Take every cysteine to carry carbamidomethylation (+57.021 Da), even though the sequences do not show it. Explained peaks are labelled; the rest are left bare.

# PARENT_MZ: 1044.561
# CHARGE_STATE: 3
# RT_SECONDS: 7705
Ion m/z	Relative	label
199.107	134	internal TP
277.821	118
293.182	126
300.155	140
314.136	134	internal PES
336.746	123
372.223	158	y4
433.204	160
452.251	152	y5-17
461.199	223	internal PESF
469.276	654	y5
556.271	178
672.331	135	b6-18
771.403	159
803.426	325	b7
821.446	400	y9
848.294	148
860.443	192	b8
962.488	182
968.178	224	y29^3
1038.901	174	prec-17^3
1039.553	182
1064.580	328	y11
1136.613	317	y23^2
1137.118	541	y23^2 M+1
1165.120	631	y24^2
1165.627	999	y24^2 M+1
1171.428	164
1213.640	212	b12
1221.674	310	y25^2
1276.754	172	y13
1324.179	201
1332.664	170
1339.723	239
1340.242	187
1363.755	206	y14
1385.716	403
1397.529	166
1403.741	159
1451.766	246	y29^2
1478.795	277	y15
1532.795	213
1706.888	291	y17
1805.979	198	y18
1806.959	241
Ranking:
1) KTPESFLGPNAALVDLDSLVSRPGPTPPGAK 90%
Chemical formula: C140H227N37O44; Calculated mass: 3130.6663 Da; Bond coverage: 14 of 30; Protein: Epsin-1 (EPN1, Q9Y6I3); Location: 469-499; Protein's organism: Homo sapiens; Order taken from the database: K1-T2, P3-F6, P9-A12, D15-L16, L19-V20, S21-R22, P23-T26, P28-K31

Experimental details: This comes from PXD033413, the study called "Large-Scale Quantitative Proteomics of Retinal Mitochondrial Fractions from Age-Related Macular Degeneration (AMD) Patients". The sample was sourced from Homo sapiens. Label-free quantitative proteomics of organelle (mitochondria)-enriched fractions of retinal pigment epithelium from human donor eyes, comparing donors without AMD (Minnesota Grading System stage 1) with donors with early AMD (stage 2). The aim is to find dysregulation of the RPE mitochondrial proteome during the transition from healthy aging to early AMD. Recorded for this sample: material: retinal pigment epithelium, organelle-enriched fraction; clinical group: no AMD (Minnesota Grading System stage 1). Proteolytic enzyme: trypsin. Which instrument? Orbitrap Fusion Lumos.